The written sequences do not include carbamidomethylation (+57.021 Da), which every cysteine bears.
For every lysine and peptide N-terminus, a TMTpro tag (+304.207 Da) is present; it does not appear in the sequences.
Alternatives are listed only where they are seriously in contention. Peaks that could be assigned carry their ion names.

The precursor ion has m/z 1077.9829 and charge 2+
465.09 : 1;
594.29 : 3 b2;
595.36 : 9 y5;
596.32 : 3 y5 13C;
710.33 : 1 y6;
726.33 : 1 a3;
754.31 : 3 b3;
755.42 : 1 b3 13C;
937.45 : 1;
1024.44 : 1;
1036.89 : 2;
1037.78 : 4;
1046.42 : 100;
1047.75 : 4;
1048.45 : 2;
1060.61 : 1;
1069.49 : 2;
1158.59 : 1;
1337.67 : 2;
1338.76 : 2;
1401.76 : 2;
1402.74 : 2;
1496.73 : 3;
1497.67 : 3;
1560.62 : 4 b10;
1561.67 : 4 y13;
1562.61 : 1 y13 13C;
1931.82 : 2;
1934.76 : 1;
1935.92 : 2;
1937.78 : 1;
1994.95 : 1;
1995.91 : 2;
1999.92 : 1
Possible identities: {"CECPM[Oxidation]GYNLDYTGVR": 0.90}
PTMs: oxidation on M5; Chemical formula: C84[13C]7H140N22[15N]2O30S3; Protein match: Fibrillin-2 (Fbn2, Q61555); Organism: Mus musculus; Neutral mass: 2153.951 Da; Stretches of unproven order: C1-E2, P4-L9, Y11-R15

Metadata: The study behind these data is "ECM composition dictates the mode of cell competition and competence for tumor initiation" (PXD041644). The analysed material came from Mus musculus. Dermis lysed in SDS/TEAB, S-Trap digestion with trypsin, TMTpro labelling of 12 samples, PNGaseF, high-pH RP-HPLC into 24 fractions, nanoLC on a 110 cm µPAC column, Orbitrap Fusion Lumos. Sample conditions: material: dermis. Proteolytic enzyme: trypsin. MS instrument: Orbitrap Fusion Lumos | fragmentation: CID. Expect fragment mass errors of up to 0.5 m/z.